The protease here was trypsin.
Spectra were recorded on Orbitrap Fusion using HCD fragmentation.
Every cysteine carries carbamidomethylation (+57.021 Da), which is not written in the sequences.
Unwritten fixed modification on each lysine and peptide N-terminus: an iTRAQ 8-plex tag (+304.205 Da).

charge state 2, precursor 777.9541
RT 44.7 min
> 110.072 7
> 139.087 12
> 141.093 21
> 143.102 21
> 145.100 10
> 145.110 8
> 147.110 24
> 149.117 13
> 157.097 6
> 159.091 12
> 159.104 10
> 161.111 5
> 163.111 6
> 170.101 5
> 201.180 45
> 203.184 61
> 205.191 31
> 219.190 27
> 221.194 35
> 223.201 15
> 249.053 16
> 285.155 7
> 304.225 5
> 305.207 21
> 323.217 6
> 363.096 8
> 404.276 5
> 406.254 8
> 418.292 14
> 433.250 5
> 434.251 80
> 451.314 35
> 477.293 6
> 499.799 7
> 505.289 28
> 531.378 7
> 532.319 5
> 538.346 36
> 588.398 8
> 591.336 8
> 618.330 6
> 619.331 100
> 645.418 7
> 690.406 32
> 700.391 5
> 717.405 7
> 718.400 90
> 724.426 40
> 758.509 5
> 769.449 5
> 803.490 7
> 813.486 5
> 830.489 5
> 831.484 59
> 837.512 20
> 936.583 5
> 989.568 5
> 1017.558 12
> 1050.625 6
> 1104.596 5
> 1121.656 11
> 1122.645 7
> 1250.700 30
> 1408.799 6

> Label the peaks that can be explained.
y_1 +K at 451.314, y_2 +S at 538.346, y_3 +W at 724.426, y_4 +I at 837.512, y_5 +V at 936.583, y_6 +N at 1050.625, y_7 +A at 1121.656, b_1 +E at 434.251, b_2 +A at 505.289, b_3 +N at 619.331, b_4 +V at 718.400, b_5 +I at 831.484, b_6 +W at 1017.558, b_7 +S at 1104.596, b_4-18 at 700.391, a_1 at 406.254, a_2 at 477.293, a_3 at 591.336, a_4 at 690.406, a_5 at 803.490, a_6 at 989.568, precursor-17(2+) at 769.449, int. ANV at 285.155, imm(W) at 159.091

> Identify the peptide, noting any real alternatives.
EANVIWSK
Reliability: 99%